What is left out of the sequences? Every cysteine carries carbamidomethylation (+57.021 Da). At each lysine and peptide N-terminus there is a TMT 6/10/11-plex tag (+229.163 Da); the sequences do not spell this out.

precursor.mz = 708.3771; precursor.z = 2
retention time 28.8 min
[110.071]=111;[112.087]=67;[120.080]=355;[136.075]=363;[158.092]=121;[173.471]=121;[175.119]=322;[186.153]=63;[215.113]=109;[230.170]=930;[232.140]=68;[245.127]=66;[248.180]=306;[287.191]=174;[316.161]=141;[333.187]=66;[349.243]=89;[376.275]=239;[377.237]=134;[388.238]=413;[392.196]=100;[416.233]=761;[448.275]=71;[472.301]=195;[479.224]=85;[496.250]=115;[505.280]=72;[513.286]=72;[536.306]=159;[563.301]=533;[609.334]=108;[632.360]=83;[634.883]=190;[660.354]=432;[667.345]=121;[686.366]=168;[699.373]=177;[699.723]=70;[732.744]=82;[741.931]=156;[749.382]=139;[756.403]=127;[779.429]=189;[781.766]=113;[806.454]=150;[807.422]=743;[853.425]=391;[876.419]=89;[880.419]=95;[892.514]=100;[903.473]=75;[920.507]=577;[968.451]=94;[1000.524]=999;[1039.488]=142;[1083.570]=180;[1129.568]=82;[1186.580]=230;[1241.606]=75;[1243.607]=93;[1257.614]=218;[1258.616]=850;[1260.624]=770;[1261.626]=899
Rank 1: GEPFFLYTGR - confident, 99%
Mods: only the fixed ones
Molecular formula: C65[13C]4H99N14[15N]O17
Monoisotopic mass: 1414.7448 Da
Precursor error: -3.6 ppm
Explained intensity: 54%
Bonds covered: 9 of 9
Protein match: Tryptophan--tRNA ligase, cytoplasmic (CTHT_0061760, G0SFE5)
Taxon: Chaetomium thermophilum
Precursor neutral mass: 1414.740 Da
Order not shown by the fragments: none
Explained peaks: 112.087 is Imm-R-NH3; 120.080 is Imm-F; 136.075 is Imm-Y; 158.092 is y1-NH3; 175.119 is y1; 215.113 is y2-NH3; 230.170 is intact tag; 232.140 is y2; 245.127 is int(PF); 287.191 is b1; 316.161 is y3-NH3; 333.187 is y3; 388.238 is a2; 392.196 is int(PFF); 416.233 is b2; 479.224 is y4-NH3; 496.250 is y4; 505.280 is int(PFFL); 513.286 is b3; 609.334 is y5; 632.360 is a4; 660.354 is b4; 699.373 is prec-H2O(2+); 756.403 is y6; 779.429 is a5; 807.422 is b5; 892.514 is a6; 903.473 is y7; 920.507 is b6; 1000.524 is y8; 1083.570 is b7; 1129.568 is y9
Probable co-eluting peptide: FADWMCK, 2+, precursor 708.36. Ions: 376.275 is y1; 448.275 is b2; 536.306 is y2; 563.301 is b3; 667.345 is y3; 749.382 is b4; 853.425 is y4; 880.419 is b5; 968.451 is y5; 1039.488 is y6

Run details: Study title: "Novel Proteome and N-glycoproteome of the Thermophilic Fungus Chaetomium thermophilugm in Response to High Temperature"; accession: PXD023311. The sample comes from Thermochaetoides thermophila. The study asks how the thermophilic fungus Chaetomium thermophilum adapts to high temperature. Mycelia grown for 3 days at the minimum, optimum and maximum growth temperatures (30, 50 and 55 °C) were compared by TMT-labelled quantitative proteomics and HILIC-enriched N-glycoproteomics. Experimental condition: strain: CGMCC 3.17990; material: mycelium; medium: CCM medium; time: 3 days growth; temperature: 30, 50 and 55 °C mixed in one TMT set; fraction: 17. Protease for the digest: trypsin. Data were collected with HCD fragmentation on Q Exactive Plus.